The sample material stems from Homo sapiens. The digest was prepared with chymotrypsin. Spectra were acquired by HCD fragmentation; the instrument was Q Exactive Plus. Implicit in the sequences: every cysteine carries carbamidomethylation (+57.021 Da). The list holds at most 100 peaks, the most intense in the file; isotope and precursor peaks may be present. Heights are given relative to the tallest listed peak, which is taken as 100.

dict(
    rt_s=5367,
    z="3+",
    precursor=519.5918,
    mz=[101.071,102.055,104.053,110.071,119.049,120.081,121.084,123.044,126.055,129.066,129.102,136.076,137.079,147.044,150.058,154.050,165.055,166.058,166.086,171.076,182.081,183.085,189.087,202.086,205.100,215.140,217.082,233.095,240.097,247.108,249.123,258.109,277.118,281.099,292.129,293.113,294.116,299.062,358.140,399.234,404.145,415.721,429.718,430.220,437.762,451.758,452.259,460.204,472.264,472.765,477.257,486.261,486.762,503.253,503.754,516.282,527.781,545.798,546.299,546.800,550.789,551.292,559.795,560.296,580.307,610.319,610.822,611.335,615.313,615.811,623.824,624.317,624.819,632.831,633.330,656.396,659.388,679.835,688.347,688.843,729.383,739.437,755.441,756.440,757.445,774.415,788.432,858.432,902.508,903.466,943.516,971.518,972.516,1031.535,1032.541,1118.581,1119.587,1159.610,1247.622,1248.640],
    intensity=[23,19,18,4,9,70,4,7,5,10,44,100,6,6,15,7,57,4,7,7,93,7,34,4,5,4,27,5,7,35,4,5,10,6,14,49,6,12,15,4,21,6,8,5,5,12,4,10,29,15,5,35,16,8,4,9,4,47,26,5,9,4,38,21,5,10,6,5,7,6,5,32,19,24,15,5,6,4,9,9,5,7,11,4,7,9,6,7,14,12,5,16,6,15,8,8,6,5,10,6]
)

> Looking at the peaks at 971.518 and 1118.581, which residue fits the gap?
A difference of 147.063 is observed; it matches phenylalanine (F), residue mass 147.068.

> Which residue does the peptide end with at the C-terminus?
Y, tyrosine.

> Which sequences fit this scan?
SEKDLRELFEQY, 0.99

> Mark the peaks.
136.076 imm(Y), 182.081 y1, 120.081 imm(F), 293.113 y2-NH3, 559.795 b9^2+, 486.261 b8^2+, 189.087 a2, 624.317 b10^2+, 217.082 b2, 546.299 int(RELF), 101.071 imm(Q), 560.296 b9^2+ isotope, 102.055 imm(E), 624.819 b10^2+ isotope, 486.762 b8^2+ isotope, 971.518 b8, 292.129 y2-H2O, 1247.622 b10, 460.204 b4, 277.118 int(FE), 688.347 b11^2+, 550.789 b9-H2O^2+, 688.843 b11^2+ isotope, 429.718 b7^2+, 1118.581 b9, 240.097 int(EQ-H2O), 858.432 b7, 183.085 y1 isotope, 615.313 b10-H2O^2+, 294.116 y2-NH3 isotope, 972.516 b8 isotope, 137.079 imm(Y) isotope, 1119.587 b9 isotope, 615.811 b10-H2O^2+ isotope, 258.109 int(EQ), 943.516 a8, 729.383 b6, 477.257 b8-H2O^2+, 430.220 b7^2+ isotope, 249.123 int(FE-CO), 679.835 b11-NH3^2+, 121.084 imm(F) isotope, 399.234 int(LRE), 551.292 b9-H2O^2+ isotope

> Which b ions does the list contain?
b2, b4, b6, b7, b8, b9, b10 and b11.